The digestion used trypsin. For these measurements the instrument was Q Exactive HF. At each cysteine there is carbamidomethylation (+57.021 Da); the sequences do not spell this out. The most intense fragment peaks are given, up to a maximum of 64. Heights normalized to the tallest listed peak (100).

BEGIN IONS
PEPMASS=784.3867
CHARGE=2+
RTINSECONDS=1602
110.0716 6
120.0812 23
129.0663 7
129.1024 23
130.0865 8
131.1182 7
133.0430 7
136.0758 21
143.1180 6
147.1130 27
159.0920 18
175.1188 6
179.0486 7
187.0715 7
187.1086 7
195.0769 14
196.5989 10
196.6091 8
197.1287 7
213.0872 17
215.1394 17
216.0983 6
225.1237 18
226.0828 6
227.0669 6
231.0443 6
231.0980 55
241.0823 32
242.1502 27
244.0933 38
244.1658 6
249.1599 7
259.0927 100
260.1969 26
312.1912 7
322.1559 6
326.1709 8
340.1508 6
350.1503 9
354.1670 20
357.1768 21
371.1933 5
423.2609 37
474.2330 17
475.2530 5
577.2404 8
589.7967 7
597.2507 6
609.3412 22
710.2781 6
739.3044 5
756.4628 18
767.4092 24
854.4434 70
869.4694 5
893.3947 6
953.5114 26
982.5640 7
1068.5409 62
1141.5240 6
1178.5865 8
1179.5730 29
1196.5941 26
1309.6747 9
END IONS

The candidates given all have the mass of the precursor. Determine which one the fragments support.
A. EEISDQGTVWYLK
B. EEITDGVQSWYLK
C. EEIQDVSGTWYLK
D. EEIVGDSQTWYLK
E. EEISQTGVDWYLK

C

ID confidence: near certain
Annotation: 147.1130 y(1) | 260.1969 y(2) | 423.2609 y(3) | 609.3412 y(4) | 767.4092 y(6) | 854.4434 y(7) | 953.5114 y(8) | 1068.5409 y(9) | 1196.5941 y(10) | 1309.6747 y(11) | 259.0927 b(2) | 129.1024 y(1)-H2O | 130.0865 y(1)-NH3 | 1178.5865 y(10)-H2O | 1179.5730 y(10)-NH3 | 589.7967 y(10)-H2O^2+ | 241.0823 b(2)-H2O | 354.1670 b(3)-H2O | 597.2507 b(5)-H2O | 231.0980 a(2) | 187.1086 internal VS | 216.0983 internal QD-CO | 242.1502 internal IQ | 244.0933 internal QD | 322.1559 internal WY-CO | 350.1503 internal WY | 357.1768 internal IQD | 371.1933 internal EIQ | 136.0758 Imm-Y | 159.0920 Imm-W